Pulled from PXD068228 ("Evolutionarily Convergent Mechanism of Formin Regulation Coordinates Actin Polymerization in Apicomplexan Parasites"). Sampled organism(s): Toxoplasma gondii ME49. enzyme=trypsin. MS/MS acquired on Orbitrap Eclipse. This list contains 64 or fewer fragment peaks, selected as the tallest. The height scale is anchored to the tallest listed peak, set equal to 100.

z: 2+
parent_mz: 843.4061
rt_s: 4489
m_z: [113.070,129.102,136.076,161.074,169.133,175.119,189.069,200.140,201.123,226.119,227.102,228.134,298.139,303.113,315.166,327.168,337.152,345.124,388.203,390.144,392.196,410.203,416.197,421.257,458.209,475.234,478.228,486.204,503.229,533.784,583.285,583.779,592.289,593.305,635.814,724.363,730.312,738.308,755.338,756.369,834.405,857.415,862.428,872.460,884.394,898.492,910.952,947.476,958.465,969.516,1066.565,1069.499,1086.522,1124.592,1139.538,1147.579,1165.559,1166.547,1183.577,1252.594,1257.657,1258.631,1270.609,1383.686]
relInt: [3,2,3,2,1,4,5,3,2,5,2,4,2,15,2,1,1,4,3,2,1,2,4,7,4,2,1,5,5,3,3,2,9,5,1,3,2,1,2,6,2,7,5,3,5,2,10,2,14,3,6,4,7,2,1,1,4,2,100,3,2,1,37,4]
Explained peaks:
y1 175.119
y3 421.257
y5 593.305
y6 756.369
y7 857.415
y8 958.465
y9 1086.522
y10 1183.577
y10++ 592.289
y11 1270.609
y11++ 635.814
y12 1383.686
b2 189.069
b3 303.113
b4 416.197
b5 503.229
y9-NH3 1069.499
y10-H2O 1165.559
y10-NH3 1166.547
y10-H2O++ 583.285
y10-NH3++ 583.779
y11-H2O 1252.594
b5-NH3 486.204
a2 161.074
a4 388.203
a5 475.234
precursor-H2O++ 834.405
int(NL-CO) 200.140
int(LS) 201.123
int(PQ) 226.119
int(NL) 228.134
int(NLS) 315.166
int(PQT) 327.168
Imm-Y 136.076
Best hit: GMNLSPQTTYGDFVR - 0.99
Backbone bonds with an ion: 11 of 14 | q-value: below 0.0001 | From protein: Rhoptry neck protein RON8 (RON8, S8F1T4) | Protein's organism: Toxoplasma gondii | Measured neutral mass: 1684.798 Da